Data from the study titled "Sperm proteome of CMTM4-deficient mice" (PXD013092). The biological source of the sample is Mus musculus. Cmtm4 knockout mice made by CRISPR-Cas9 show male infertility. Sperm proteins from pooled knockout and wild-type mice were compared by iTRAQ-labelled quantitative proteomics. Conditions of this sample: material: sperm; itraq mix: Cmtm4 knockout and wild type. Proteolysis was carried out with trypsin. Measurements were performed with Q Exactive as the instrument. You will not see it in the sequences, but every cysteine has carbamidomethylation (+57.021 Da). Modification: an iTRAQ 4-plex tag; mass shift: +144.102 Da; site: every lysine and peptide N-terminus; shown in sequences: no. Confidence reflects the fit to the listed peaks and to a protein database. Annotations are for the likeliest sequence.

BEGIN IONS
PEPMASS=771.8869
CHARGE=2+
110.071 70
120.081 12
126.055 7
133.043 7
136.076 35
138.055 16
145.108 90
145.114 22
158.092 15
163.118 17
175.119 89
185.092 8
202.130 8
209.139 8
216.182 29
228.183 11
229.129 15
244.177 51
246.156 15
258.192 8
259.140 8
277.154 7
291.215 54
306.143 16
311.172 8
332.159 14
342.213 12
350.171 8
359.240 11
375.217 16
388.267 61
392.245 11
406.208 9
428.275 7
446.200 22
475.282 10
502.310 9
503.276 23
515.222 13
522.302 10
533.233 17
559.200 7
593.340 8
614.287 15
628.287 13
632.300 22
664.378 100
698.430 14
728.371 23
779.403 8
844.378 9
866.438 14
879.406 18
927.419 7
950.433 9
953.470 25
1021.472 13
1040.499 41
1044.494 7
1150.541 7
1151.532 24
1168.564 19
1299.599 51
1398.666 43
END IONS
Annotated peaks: imm. Y at 136.076; tag ion at 145.108; y1-NH3 at 158.092; y1 at 175.119; a1 at 216.182; y2-NH3 at 229.129; b1 at 244.177; y2 at 246.156; internal-YL at 277.154; internal-AAY at 306.143; y3-NH3 at 342.213; y3 at 359.240; b2 at 375.217; a3 at 475.282; b3 at 503.276; y4 at 522.302; y5 at 593.340; y6 at 664.378; y7 at 779.403; y8 at 866.438; b7 at 879.406; b8 at 950.433; y9 at 953.470; b9 at 1021.472; y10 at 1040.499; y11-H2O at 1150.541; y11-NH3 at 1151.532; y11 at 1168.564; y12 at 1299.599
Proposed peptide: VMQSSSDAAYLAR
Estimated probability: 99%
Alternatives: nothing close
Error: -2.4 ppm; Taxon: Mus musculus; Order not fixed by the main ion series: none